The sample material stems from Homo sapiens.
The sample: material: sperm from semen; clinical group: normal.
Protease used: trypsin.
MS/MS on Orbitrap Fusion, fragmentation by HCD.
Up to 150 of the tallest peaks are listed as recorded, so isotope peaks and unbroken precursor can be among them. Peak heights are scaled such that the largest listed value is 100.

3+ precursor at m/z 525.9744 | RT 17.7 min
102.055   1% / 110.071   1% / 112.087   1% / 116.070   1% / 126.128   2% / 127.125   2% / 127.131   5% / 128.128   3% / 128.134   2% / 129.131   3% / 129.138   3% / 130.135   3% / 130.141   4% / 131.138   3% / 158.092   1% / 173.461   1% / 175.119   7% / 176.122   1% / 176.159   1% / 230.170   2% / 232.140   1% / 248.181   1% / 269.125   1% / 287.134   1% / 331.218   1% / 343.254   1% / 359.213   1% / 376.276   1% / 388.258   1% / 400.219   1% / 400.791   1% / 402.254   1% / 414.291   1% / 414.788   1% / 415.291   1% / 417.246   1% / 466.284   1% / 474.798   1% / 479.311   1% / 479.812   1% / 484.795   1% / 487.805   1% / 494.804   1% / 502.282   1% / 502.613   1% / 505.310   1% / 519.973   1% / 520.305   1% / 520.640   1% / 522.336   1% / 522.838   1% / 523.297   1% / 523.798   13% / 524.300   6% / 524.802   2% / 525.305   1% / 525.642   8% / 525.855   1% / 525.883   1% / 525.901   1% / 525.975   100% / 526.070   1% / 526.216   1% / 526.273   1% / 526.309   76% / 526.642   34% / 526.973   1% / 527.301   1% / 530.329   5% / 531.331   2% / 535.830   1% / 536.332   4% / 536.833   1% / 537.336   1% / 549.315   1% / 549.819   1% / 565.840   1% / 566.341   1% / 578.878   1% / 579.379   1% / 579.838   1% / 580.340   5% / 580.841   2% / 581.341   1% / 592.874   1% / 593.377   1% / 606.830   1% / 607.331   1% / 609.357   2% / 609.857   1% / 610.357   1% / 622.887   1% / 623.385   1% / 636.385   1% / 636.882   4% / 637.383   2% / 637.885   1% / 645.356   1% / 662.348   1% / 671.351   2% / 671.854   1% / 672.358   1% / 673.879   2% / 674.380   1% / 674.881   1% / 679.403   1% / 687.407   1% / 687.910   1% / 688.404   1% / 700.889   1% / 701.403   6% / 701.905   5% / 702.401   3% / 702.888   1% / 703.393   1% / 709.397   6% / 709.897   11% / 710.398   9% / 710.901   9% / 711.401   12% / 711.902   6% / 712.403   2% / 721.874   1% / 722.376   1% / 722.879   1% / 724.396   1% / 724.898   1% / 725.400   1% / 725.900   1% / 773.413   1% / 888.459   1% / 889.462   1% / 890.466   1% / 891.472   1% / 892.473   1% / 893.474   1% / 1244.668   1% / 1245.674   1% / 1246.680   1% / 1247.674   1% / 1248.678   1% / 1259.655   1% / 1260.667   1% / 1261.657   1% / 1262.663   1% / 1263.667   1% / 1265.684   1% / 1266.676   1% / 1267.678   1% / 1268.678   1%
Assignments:
* 175.12 = y1
* 417.25 = y3
* 530.33 = y4
* 645.36 = y5
* 773.41 = y6
* 565.84 = y7(2+)
* 609.36 = y8(2+)
* 359.21 = b1
* 402.25 = b3(2+)
* 466.28 = b4(2+)
* 523.80 = b5(2+)
* 580.34 = b6(2+)
* 636.88 = b7(2+)
* 701.40 = b8(2+)
* 158.09 = y1-NH3
* 287.13 = y2-NH3
* 400.22 = y3-NH3
* 331.22 = a1
* 519.97 = p-H2O(3+)
* 520.31 = p-NH3(3+)
* 525.98 = p(3+)
* 102.06 = immonium E
* 112.09 = immonium R-NH3
* 230.17 = tag ion
* 126.13 = reporter
* 127.13 = reporter
* 127.13 = reporter
* 128.13 = reporter
* 128.13 = reporter
* 129.13 = reporter
* 129.14 = reporter
* 130.14 = reporter
* 130.14 = reporter
* 131.14 = reporter
* 176.12 = y1 isotope
* 520.64 = p-NH3(3+) isotope
* 524.30 = b5(2+) isotope
* 524.80 = b5(2+) 2nd isotope
* 525.31 = b5(2+) 3rd isotope
* 531.33 = y4 isotope
* 580.84 = b6(2+) isotope
* 581.34 = b6(2+) 2nd isotope
* 609.86 = y8(2+) isotope
* 610.36 = y8(2+) 2nd isotope
* 637.38 = b7(2+) isotope
* 637.89 = b7(2+) 2nd isotope
* 701.91 = b8(2+) isotope
* 702.40 = b8(2+) 2nd isotope
Proposed sequence: (tmt)-ESK(tmt)QDLLER (confidence 99%)
Mods: a TMT 6/10/11-plex tag on the N-terminus and a TMT 6/10/11-plex tag on K3 | Monoisotopic mass: 1574.9034 Da | Mass error: -1.3 ppm | Cleavages seen: 8 of 8 | Protein: Haloacid dehalogenase-like hydrolase domain-containing protein 2 (HDHD2, Q9H0R4) | Location: 51-59 | Taxon: Homo sapiens | Neutral mass: 1574.901 Da | Order not shown by the fragments: none